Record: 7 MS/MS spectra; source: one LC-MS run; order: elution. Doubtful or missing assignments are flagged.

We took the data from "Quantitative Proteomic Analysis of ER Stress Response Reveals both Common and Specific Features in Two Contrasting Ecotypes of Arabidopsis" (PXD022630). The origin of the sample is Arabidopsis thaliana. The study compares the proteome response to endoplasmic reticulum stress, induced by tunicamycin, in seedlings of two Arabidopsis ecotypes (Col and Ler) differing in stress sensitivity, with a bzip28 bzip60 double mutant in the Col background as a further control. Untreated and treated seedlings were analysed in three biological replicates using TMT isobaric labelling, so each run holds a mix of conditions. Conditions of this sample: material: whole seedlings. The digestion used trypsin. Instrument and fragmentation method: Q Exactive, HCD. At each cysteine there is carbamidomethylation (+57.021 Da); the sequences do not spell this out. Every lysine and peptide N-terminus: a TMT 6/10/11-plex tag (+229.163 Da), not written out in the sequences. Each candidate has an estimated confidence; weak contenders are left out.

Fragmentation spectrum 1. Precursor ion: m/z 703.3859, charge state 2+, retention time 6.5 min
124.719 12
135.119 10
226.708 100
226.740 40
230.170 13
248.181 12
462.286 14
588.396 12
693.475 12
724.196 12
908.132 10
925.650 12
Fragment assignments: no ion series assigned
Possible sequences: none found
Precursor neutral mass: 1404.757 Da

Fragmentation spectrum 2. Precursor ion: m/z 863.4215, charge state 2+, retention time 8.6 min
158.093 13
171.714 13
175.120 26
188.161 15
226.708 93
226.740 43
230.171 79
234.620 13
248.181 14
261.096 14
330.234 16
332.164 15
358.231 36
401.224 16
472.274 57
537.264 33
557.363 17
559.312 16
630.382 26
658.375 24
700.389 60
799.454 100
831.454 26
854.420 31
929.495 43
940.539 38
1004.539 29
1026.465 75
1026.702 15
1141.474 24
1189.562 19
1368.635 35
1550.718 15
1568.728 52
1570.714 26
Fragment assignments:
* 230.171 = cleaved tag
* 1026.465 = y9+
* 700.389 = b4+
* 472.274 = b2+
* 929.495 = b6+
* 358.231 = b1+
* 1368.635 = y12+
* 537.264 = y5+
* 854.420 = precursor-H2O++
* 175.120 = y1+
* 1141.474 = y10+
* 1189.562 = b8+
* 557.363 = a3+
* 330.234 = a1+
* 332.164 = y3-NH3+
* 261.096 = int. ME
* 158.093 = y1-NH3+
Possible sequences:
- QNIDTQMETSSSR: 0.90
Chemical formula: C65[13C]4H117N20[15N]O28S
Calculated monoisotopic mass: 1724.8202 Da
Backbone bonds with an ion: 7 of 12
Precursor neutral mass: 1724.828 Da
Order not fixed by the main ion series: T5-Q6, M7-E8, T9-S12

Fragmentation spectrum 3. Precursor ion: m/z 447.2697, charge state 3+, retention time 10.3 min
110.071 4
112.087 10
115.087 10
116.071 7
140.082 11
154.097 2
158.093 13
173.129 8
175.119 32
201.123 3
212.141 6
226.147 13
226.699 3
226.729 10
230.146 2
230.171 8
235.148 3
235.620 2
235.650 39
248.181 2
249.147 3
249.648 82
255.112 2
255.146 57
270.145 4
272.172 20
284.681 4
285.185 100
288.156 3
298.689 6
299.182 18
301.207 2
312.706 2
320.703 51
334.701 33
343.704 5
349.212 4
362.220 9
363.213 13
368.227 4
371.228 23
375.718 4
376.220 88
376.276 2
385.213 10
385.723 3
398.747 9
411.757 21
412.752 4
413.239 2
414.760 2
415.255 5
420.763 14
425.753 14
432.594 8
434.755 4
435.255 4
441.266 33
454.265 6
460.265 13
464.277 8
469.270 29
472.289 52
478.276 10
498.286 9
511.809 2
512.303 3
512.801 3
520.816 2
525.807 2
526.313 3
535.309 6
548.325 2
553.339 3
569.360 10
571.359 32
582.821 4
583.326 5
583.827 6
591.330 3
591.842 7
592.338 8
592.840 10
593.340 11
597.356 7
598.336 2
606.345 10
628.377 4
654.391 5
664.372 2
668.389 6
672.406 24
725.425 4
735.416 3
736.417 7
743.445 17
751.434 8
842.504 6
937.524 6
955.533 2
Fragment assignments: no ion series assigned
Possible sequences: unknown
Precursor neutral mass: 1338.787 Da

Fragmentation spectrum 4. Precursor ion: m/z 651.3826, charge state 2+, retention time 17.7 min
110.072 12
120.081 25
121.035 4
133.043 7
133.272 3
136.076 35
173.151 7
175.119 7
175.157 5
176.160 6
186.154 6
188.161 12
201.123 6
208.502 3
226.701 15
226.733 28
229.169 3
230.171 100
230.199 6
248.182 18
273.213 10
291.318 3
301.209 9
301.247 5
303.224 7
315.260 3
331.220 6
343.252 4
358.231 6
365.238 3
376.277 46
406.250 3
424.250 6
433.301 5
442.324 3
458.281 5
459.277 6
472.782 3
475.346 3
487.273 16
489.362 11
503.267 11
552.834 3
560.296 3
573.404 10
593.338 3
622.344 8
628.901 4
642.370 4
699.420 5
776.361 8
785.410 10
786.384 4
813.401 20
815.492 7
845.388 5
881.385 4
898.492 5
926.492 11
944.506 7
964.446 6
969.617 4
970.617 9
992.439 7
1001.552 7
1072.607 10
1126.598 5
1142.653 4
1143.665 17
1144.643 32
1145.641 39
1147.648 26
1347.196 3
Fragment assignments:
* 230.171 = cleaved tag
* 376.277 = y1+
* 136.076 = imm Y
* 813.401 = b5+
* 487.273 = b3+
* 489.362 = y2+
* 926.492 = b6+
* 785.410 = a5+
* 273.213 = a1+
* 301.209 = b1+
* 1001.552 = y6+
* 815.492 = y4+
* 459.277 = a3+
* 358.231 = b2+
* 898.492 = a6+
* 642.370 = precursor-H2O++
Possible sequences:
- AGEYYIK: 0.85
Chemical formula: C56[13C]8H98N10[15N]2O16
Calculated monoisotopic mass: 1300.7433 Da
Backbone bonds with an ion: 5 of 6
Precursor neutral mass: 1300.751 Da
Order not fixed by the main ion series: none

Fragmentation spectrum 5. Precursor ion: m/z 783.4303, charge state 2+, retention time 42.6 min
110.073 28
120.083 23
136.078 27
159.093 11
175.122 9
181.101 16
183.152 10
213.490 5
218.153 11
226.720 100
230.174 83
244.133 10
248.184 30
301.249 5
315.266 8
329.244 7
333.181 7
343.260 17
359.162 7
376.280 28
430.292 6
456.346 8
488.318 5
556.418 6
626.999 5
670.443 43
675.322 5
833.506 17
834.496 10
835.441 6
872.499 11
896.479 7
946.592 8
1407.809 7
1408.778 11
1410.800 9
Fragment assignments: no ion series assigned
Possible sequences: unidentified
Precursor neutral mass: 1564.846 Da

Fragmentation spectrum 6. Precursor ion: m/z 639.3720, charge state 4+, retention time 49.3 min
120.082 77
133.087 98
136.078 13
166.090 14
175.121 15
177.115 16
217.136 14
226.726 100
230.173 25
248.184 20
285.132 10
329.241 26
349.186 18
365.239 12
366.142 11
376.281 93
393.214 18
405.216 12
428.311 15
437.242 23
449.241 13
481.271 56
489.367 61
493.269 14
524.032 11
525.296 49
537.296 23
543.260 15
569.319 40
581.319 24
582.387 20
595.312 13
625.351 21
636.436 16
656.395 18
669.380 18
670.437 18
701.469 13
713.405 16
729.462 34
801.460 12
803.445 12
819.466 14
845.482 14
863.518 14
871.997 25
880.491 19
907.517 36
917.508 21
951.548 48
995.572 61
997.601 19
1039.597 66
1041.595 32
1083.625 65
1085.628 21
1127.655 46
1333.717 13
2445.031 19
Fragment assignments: no ion series assigned
Possible sequences: not identified
Precursor neutral mass: 2553.459 Da

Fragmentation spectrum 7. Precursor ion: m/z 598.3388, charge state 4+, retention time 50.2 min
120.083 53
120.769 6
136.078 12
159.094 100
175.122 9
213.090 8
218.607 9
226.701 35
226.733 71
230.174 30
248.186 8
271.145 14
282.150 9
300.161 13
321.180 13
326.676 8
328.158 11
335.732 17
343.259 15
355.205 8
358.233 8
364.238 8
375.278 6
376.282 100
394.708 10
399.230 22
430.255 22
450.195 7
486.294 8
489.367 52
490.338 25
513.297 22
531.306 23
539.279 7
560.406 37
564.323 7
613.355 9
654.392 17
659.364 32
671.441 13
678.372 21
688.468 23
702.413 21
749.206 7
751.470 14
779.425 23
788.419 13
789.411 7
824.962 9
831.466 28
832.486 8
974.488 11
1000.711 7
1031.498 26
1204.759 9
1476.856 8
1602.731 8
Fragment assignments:
* 159.094 = imm W
* 376.282 = y1+
* 489.367 = y2+
* 560.406 = y3+
* 659.364 = b4+
* 230.174 = cleaved tag
* 1031.498 = b8+
* 688.468 = y4+
* 531.306 = b3+
* 513.297 = b3-H2O+
* 430.255 = b2+
* 788.419 = b5+
* 671.441 = y4-NH3+
* 974.488 = b7+
* 789.411 = b5+ M+1
Possible sequences:
- EATQEADGWISATIQALK: 0.99
Chemical formula: C100[13C]8H174N24[15N]2O34
Calculated monoisotopic mass: 2389.2895 Da
Backbone bonds with an ion: 10 of 17
Precursor neutral mass: 2389.326 Da
Order not fixed by the main ion series: E1-A2, A6-D7, W9-I14